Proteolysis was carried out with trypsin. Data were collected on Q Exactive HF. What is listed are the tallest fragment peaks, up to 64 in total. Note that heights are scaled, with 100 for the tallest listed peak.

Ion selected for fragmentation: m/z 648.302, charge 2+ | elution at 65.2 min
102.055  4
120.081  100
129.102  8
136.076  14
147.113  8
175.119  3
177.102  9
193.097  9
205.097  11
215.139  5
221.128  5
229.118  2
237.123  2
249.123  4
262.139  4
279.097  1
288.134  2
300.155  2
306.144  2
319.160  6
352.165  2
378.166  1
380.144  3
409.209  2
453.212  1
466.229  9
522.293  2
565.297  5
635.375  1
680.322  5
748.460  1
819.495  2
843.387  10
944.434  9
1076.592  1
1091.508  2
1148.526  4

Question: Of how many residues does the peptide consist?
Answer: It contains 11 residues.

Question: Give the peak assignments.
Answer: 147.113 [y1 +K], 262.139 [y2 +D], 319.160 [y3 +G], 466.229 [y4 +F], 565.297 [y5 +V], 680.322 [y6 +D], 843.387 [y7 +Y], 944.434 [y8 +T], 1091.508 [y9 +F], 1148.526 [y10 +G], 205.097 [b2 +FG], 352.165 [b3 +F], 453.212 [b4 +T], 129.102 [y1-H2O], 177.102 [a2], 221.128 [int. FT-CO], 249.123 [int. FT], 279.097 [int. YD], 288.134 [int. GFT-H2O], 306.144 [int. GFT], 378.166 [int. YDV], 380.144 [int. TYD], 120.081 [F immonium], 136.076 [Y immonium]

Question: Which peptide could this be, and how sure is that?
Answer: FGFTYDVFGDK
Probability: 99%

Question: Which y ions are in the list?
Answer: y1, y2, y3, y4, y5, y6, y7, y8, y9 and y10.

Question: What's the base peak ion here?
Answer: Assignment for m/z 120.081: F immonium, i.e. the immonium ion of phenylalanine.